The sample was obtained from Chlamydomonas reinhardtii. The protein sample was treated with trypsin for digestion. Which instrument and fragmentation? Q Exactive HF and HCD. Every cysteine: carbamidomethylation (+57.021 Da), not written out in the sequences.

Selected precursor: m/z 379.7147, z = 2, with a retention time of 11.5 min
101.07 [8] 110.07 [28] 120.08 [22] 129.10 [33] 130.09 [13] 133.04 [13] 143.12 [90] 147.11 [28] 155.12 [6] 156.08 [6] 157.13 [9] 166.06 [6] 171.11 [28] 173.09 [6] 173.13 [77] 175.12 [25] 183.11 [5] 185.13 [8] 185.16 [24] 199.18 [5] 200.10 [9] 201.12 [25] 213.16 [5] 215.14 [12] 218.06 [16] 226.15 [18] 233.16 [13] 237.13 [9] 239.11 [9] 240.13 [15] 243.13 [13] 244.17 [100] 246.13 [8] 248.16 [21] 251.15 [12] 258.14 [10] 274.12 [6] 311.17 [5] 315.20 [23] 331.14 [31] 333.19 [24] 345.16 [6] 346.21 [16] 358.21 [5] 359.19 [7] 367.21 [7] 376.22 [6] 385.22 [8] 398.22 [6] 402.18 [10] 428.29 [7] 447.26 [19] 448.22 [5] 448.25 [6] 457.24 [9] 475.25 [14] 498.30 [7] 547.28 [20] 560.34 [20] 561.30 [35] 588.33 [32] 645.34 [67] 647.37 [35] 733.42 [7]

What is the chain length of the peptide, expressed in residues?
It contains 7 residues.

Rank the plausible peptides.
IGCLAPK - 99%

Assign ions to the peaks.
244.17 = y2, 143.12 = a2, 645.34 = y6, 129.10 = y1-H2O, 331.14 = b3, 147.11 = y1, 171.11 = b2, 315.20 = y3, 226.15 = y2-H2O, 130.09 = y1-NH3, 133.04 = C(cam) immonium, 402.18 = internal GCLA, 428.29 = y4, 345.16 = internal CLA

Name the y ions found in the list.
y1, y2, y3, y4 and y6.

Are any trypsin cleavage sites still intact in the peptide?
No, none.